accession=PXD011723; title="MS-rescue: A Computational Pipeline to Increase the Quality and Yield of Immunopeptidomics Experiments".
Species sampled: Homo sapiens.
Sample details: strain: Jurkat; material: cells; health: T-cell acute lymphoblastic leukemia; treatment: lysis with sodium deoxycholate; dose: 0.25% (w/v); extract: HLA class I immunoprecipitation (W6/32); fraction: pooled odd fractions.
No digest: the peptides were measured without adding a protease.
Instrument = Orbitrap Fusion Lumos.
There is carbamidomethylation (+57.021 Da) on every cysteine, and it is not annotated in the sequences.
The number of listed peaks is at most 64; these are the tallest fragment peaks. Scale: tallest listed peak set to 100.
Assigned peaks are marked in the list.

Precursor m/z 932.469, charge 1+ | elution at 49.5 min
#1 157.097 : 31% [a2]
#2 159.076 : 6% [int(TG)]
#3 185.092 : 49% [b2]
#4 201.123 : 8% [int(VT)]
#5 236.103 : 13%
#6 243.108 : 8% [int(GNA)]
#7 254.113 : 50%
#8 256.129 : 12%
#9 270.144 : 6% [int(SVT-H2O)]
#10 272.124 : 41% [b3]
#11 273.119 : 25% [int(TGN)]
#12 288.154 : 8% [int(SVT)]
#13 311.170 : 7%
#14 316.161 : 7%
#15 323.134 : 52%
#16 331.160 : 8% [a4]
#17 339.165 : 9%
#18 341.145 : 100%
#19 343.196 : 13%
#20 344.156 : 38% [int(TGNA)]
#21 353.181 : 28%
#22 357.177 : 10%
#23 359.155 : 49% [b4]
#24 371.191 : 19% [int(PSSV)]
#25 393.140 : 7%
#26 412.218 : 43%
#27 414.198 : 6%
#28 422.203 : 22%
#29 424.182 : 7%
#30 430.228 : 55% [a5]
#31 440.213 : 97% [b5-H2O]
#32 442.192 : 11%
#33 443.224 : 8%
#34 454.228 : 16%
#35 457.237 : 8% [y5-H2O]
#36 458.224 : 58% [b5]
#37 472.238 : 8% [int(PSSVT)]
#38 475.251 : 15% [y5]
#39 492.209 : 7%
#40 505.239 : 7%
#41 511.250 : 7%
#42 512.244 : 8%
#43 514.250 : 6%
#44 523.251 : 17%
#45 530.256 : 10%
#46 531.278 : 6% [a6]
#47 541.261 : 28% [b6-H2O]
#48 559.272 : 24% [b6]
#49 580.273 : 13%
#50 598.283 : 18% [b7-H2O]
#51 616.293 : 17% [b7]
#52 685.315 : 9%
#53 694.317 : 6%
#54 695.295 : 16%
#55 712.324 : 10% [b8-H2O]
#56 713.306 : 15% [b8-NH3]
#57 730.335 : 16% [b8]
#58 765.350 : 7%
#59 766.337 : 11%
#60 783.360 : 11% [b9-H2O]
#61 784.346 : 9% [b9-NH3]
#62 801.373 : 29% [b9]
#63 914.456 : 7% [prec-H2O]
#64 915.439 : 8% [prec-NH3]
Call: SPSSVTGNAL (confident)
Modifications: none; Bond coverage: 8 of 9; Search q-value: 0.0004